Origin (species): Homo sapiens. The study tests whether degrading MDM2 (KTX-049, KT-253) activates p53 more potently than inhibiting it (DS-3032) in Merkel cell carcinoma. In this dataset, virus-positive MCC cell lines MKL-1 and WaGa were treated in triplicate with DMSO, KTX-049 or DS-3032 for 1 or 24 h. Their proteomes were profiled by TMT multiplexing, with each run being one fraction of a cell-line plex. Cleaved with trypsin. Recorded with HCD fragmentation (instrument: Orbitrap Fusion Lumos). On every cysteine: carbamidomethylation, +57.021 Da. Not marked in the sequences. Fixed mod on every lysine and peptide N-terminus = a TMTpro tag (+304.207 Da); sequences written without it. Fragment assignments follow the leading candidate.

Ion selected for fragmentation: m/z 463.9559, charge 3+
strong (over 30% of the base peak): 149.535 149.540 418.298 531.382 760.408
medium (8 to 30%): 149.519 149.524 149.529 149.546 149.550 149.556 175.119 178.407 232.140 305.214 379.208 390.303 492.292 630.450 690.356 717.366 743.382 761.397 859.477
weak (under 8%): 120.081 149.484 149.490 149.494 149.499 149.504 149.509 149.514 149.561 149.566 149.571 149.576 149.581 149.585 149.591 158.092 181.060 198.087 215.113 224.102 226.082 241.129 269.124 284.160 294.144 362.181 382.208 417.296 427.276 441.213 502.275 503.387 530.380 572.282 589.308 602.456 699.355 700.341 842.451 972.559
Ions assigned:
- b(1), 418.298
- b(2), 531.382
- y(7), 760.408
- a(1), 390.303
- y(3), 379.208
- b(3), 630.450
- y(2), 232.140
- y(4), 492.292
- whole tag, 305.214
- y(8), 859.477
- y(7)-NH3, 743.382
- y(1), 175.119
- y(5)-NH3, 589.308
- immonium F, 120.081
- y(1)-NH3, 158.092
- y(8)-NH3, 842.451
- a(2), 503.387
- y(9), 972.559
- internal AT[-18.0106]N, 269.124
- y(3)-NH3, 362.181
- y(2)-NH3, 215.113
- internal AT[-18.0106]NL, 382.208
- a(3), 602.456
- internal T[-18.0106]N, 198.087
Proposed peptide: ILVAT[-18.0106]NLFGR
Confidence in the match: more likely than not
Close rivals: nothing close
Measured neutral mass: 1388.846 Da